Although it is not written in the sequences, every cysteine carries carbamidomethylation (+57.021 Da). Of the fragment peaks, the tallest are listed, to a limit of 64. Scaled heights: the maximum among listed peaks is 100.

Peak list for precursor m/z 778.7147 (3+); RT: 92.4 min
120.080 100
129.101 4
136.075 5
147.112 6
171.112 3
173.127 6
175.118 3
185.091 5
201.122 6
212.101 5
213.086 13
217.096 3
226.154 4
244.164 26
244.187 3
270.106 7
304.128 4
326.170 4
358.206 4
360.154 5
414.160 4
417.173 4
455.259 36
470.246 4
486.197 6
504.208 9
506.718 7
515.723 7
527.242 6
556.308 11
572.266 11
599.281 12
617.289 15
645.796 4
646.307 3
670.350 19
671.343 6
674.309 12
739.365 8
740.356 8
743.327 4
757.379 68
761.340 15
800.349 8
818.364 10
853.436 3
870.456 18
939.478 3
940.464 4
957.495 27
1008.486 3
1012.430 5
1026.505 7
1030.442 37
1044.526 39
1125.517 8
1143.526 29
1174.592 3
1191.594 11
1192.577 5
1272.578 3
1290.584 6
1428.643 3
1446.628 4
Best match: DPFGSLGSGPDLFSSLSNTPNPK, fairly confident
Formula: C103H156N26O36 | Intensity explained: 88% | Precursor neutral mass: 2333.122 Da
Ions assigned:
147.112 y1
244.164 y2
358.206 y3
455.259 y4
556.308 y5
670.350 y6
757.379 y7
870.456 y8
957.495 y9
1044.526 y10
1191.594 y11
213.086 b2
360.154 b3
417.173 b4
504.208 b5
617.289 b6
674.309 b7
761.340 b8
818.364 b9
1030.442 b11
1143.526 b12
1290.584 b13
129.101 y1-H2O
226.154 y2-H2O
739.365 y7-H2O
740.356 y7-NH3
853.436 y8-NH3
939.478 y9-H2O
940.464 y9-NH3
470.246 y9-H2O++
486.197 b5-H2O
599.281 b6-H2O
743.327 b8-H2O
800.349 b9-H2O
1012.430 b11-H2O
1125.517 b12-H2O
1272.578 b13-H2O
185.091 a2
171.112 int. LG
173.127 int. SL-CO
201.122 int. SL
212.101 int. PN
270.106 int. GPD
326.170 int. PDL
120.080 F immonium

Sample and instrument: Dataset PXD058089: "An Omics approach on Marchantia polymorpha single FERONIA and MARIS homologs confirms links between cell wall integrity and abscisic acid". Taxonomy: Marchantia polymorpha. The sample: run type: fraction series; material: thallus with rhizoids; pooled conditions: Tak-1, Tak-2, Mpfer-1, Mpmri-1; extract: strong cation exchange fractionation; fraction: SCX fraction 6. Proteolysis: trypsin. Spectra from Q Exactive Plus, fragmentation method HCD.